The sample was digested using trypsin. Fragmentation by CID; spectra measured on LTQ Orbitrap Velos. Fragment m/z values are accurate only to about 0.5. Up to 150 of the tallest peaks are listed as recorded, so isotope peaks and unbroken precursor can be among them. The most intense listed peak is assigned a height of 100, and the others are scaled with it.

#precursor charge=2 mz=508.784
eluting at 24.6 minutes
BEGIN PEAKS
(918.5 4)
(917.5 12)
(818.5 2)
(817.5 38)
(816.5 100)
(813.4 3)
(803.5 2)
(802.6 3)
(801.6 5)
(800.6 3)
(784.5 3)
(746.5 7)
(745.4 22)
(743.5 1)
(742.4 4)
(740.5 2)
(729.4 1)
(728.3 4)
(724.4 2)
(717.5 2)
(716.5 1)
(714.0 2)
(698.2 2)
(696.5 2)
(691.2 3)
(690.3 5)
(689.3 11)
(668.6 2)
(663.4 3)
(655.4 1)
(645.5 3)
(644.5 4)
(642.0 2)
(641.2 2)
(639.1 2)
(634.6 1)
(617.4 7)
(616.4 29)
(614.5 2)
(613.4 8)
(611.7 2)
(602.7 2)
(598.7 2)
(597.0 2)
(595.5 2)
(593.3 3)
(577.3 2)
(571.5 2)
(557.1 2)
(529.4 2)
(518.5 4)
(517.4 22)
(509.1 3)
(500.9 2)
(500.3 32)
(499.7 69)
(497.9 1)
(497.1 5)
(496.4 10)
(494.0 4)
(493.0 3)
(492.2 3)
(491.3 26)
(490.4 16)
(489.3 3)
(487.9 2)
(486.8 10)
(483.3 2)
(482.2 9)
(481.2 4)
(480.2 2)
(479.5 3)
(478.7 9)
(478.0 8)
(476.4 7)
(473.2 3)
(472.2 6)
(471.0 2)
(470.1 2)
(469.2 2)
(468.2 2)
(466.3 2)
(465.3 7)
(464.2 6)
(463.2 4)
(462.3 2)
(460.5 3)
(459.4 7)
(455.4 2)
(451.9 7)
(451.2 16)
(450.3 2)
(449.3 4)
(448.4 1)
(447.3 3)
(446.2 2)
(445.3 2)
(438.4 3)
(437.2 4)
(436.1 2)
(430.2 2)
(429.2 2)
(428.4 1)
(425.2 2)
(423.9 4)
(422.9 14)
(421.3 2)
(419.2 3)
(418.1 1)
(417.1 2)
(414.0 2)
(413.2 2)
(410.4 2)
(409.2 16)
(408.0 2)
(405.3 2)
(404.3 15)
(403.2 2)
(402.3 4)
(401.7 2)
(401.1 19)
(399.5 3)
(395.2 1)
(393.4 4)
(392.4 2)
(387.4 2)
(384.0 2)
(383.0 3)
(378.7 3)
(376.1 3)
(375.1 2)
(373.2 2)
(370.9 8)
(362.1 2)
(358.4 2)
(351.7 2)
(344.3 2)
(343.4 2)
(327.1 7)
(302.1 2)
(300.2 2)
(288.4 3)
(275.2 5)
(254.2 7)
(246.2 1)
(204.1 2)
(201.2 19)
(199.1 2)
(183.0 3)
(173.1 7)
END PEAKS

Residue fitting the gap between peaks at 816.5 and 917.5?
Here the gap is 101.0, a match for threonine (T) with its residue mass of 101.0.

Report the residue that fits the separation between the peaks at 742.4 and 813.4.
Taking the difference yields 71.0, in agreement with alanine (A), residue mass 71.0.

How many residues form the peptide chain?
Number of residues: 10.

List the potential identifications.
VTAEVIEAGK
How sure: confident, 99%

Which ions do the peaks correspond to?
y3 +AGK = 275.2, y4 +E = 404.3, y5 +I = 517.4, y6 +V = 616.4, y7 +E = 745.4, y8 +A = 816.5, y9 +T = 917.5, b2 +VT = 201.2, b6 = 613.4, b7 +E = 742.4, b8 +A = 813.4, b2-18 = 183.0, b3-18 = 254.2, b5-18 = 482.2, b7-18 = 724.4, a2 = 173.1, p-18^2 = 499.7, y4 13C = 405.3, b5-18 13C = 483.3, y5 13C = 518.5, b6 13C = 614.5, y6 13C = 617.4, b7 13C = 743.5, y7 13C = 746.5, y8 13C = 817.5, y9 13C = 918.5